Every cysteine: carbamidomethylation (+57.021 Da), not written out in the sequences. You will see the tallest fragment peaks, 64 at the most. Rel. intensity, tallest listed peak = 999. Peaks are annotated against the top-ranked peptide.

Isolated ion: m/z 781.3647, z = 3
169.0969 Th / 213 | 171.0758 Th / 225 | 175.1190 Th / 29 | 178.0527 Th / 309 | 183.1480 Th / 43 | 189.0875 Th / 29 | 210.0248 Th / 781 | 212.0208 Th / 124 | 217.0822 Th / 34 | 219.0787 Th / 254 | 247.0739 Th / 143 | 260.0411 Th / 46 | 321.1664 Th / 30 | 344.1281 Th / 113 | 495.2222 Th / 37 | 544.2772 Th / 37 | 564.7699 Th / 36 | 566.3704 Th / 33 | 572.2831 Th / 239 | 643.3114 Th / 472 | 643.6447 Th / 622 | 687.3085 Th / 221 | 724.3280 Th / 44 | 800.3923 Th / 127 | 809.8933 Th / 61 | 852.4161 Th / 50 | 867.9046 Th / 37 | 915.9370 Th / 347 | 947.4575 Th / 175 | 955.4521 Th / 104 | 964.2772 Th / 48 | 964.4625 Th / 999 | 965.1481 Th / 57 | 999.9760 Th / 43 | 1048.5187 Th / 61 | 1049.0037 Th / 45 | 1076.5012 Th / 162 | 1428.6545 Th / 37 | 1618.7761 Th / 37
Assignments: 175.12 y1 +R; 572.28 y4 +SYF; 687.31 y5 +D; 800.39 y6 +I; 947.46 y7 +F; 1076.50 y8 +E; 1618.78 y13; 809.89 y13 2+; 915.94 y15 2+ +PD; 964.46 y16 2+ +P; 999.98 y17 2+ +A; 1048.52 y18 2+ +P; 247.07 b2 +DM; 344.13 b3 +P; 955.45 y16-H2O 2+; 219.08 a2; 169.10 PA internal; 495.22 PPDGQ internal
First choice: DMPAPPDGQTQKEFIDSYFR
Estimated probability: 0.99
Mods: none | Chemical formula: C104H152N26O34S | Calculated mass: 2341.0685 Da | Error: +1.6 ppm | Matched intensity: 52% | Bonds covered: 11 of 19 | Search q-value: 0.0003 | Neutral mass: 2341.072 Da

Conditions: The biological material was derived from Arabidopsis thaliana. The study asks which proteins associate with the BPM substrate adaptors of CUL3-based E3 ubiquitin ligases that regulate the jasmonate transcription factors MYC2, MYC3 and MYC4. GFP-BPM6 complexes were immunoprecipitated from transgenic Arabidopsis seedlings with anti-GFP beads, with anti-HA beads as negative controls, in biological duplicates each split into three affinity purification replicates. Experimental condition: material: seedlings; genotype: 35S:GFP-BPM6 overexpression; extract: co-immunoprecipitation. Protease used: trypsin. Spectra from Q Exactive.